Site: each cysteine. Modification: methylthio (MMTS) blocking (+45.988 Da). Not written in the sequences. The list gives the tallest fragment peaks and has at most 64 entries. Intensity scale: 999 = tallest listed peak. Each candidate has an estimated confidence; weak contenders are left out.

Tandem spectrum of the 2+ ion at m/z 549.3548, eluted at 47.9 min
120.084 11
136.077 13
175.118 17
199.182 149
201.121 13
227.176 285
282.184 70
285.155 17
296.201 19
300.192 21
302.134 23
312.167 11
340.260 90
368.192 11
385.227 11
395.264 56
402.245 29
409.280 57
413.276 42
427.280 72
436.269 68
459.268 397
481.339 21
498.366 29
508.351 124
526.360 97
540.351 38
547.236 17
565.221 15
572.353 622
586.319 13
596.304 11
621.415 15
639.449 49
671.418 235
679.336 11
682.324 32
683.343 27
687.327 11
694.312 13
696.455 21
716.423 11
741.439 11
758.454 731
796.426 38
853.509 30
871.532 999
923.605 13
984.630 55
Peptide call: LLLSVIGNLR (confidence 99%)
Chemical formula: C50H92N14O13 | Monoisotopic mass: 1096.6968 Da | Error: -1.6 ppm | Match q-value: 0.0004 | Source protein: Anaphase-promoting complex subunit 4-like WD40 domain-containing protein (Tb11.02.3290, Q385K9) | Residues: 430-439 | Order not fixed by the main ion series: N8-L9
What each peak is:
* 175.118 = y1
* 199.182 = a2
* 201.121 = int(LS)
* 227.176 = b2
* 282.184 = int(LSV-H2O)
* 285.155 = int(IGN)
* 300.192 = int(LSV)
* 340.260 = b3
* 385.227 = y3-NH3
* 402.245 = y3
* 409.280 = b4-H2O
* 413.276 = int(LLSV)
* 427.280 = b4
* 436.269 = y8(2+)
* 459.268 = y4
* 498.366 = a5
* 508.351 = b5-H2O
* 526.360 = b5
* 540.351 = precursor-H2O(2+)
* 572.353 = y5
* 621.415 = b6-H2O
* 639.449 = b6
* 671.418 = y6
* 696.455 = b7
* 741.439 = y7-NH3
* 758.454 = y7
* 853.509 = y8-H2O
* 871.532 = y8
* 923.605 = b9
* 984.630 = y9

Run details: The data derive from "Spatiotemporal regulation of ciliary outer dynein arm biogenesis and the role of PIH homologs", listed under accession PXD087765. This one is from Trypanosoma brucei. Sample conditions: genotype: PIH1D1 RNAi knockdown. Enzyme used for proteolysis: trypsin. Acquisition was done on TripleTOF 5600.